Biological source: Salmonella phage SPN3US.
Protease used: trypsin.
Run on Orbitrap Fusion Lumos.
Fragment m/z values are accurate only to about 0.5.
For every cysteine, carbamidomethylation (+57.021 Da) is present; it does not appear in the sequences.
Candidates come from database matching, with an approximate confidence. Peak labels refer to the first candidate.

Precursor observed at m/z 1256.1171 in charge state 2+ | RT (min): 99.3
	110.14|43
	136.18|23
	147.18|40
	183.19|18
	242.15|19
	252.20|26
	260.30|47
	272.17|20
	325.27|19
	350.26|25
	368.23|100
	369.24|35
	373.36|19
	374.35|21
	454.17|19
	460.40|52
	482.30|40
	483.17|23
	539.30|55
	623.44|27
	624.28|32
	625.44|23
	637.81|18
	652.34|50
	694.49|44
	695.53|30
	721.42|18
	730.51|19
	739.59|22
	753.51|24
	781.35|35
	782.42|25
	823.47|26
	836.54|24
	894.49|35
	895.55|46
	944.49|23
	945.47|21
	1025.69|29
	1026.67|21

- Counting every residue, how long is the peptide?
  The peptide is 22 residues long.

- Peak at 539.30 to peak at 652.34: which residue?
  With a residue mass of 113.08, leucine or isoleucine (L/I) matches the gap of 113.04.

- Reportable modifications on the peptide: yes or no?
  Yes. On the peptide: oxidation on M11.

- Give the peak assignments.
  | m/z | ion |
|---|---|
| 110.14 | immonium H |
| 136.18 | immonium Y |
| 147.18 | y1 |
| 242.15 | y2-H2O |
| 260.30 | y2 |
| 350.26 | b3-H2O |
| 368.23 | b3 |
| 369.24 | b3 M+1 |
| 373.36 | y3 |
| 460.40 | y4 |
| 482.30 | b4 |
| 539.30 | b5 |
| 623.44 | y5 |
| 652.34 | b6 |
| 694.49 | y6 |
| 753.51 | a7 |
| 781.35 | b7 |
| 823.47 | y7 |
| 894.49 | y8 |
| 944.49 | b8 |

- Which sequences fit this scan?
  MVHNGIEYGDM[+15.9949]QLIAEAYSLLK, probability 99%